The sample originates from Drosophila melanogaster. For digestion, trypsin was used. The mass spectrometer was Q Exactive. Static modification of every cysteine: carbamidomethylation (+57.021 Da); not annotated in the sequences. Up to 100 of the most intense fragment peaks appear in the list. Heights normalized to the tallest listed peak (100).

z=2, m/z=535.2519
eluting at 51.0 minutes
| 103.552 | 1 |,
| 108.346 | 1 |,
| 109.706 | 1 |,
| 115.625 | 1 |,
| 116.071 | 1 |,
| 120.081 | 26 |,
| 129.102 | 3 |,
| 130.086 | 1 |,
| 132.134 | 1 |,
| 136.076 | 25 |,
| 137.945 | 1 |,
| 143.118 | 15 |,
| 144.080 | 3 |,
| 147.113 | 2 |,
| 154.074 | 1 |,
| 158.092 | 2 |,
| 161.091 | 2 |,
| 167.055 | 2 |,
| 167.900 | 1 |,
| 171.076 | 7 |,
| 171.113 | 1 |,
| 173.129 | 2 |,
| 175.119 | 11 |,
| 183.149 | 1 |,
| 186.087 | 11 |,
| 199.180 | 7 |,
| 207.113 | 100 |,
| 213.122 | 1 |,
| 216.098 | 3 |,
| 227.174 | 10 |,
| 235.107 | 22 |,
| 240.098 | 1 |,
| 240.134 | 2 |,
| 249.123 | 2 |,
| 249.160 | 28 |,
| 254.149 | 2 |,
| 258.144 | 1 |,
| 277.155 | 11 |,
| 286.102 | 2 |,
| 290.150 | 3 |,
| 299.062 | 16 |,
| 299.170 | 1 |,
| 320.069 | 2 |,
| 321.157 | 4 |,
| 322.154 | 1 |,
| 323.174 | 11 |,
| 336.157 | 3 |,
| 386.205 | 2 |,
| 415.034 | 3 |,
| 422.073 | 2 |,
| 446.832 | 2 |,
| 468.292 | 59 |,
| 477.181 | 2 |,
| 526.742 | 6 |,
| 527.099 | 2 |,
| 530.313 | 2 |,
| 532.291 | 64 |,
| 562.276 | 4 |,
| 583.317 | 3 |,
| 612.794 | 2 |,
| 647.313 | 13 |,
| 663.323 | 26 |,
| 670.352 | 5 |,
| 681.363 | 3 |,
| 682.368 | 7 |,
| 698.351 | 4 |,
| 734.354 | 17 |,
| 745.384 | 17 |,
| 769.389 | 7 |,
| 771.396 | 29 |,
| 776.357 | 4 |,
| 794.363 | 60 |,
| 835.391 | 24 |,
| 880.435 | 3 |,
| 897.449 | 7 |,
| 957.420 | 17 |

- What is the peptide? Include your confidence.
  - SFTSDPLM(+15.99)R: very high, 99%

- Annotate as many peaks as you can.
  175.119  y1
322.154  y2
532.291  y4
647.313  y5
734.354  y6
835.391  y7
235.107  b2
336.157  b3
158.092  y1-NH3
468.292  y4-CH4SO
583.317  y5-CH4SO
670.352  y6-CH4SO
771.396  y7-CH4SO
207.113  a2
526.742  prec-NH3++
120.081  imm(F)

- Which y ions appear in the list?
  y1, y2, y4, y5, y6 and y7.

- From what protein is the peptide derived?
  Dynein, axonemal, heavy chain 3, isoform D (Dnah3, Q9VZ77), residues 3895 to 3903.

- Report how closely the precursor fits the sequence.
  m/z calculated: 535.2528. Resulting error: -1.6 ppm.